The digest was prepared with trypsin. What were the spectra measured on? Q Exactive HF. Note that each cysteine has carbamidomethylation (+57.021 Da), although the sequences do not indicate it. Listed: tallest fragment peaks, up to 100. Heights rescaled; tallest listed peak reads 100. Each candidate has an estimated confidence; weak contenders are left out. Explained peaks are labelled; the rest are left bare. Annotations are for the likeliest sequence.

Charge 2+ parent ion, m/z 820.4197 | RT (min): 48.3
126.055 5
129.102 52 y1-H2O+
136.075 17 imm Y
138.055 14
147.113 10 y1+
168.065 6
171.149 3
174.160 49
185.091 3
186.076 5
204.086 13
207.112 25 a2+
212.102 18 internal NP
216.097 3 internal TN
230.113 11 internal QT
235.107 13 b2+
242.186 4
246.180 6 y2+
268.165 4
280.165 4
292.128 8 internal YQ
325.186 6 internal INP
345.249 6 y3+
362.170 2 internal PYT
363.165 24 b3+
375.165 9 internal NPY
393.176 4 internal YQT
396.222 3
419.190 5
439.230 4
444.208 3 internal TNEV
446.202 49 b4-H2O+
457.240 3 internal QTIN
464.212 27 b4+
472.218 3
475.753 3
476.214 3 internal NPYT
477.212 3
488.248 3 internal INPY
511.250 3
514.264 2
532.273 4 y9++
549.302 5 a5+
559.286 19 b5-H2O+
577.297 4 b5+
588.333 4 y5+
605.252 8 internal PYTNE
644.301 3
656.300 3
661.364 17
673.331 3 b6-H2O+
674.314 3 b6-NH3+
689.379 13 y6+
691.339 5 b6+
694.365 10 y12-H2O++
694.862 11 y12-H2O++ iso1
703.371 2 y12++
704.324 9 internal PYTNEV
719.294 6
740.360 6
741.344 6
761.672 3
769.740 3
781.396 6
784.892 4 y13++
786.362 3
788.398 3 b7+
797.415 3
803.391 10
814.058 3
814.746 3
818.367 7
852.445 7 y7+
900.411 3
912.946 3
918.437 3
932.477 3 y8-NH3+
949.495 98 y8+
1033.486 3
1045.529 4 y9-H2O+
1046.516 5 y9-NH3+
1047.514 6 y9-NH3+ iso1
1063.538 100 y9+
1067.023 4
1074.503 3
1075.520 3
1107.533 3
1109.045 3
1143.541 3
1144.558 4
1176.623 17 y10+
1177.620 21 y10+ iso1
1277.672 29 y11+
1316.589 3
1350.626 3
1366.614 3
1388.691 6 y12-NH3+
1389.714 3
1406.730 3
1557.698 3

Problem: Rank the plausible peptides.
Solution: AYQTINPYTNEVVK (high, 99%)

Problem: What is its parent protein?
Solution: NAD-dependent succinate-semialdehyde dehydrogenase (gabD, A0A0M4RTT5, Lactiplantibacillus plantarum), residues 2 to 15.

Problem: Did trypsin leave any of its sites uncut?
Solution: None were missed.

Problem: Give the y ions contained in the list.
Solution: y1, y2, y3, y5, y6, y7, y8, y9, y10, y11, y12 and y13.

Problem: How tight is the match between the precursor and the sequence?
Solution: That is an error of -0.3 ppm, since the calculated m/z is 820.4199.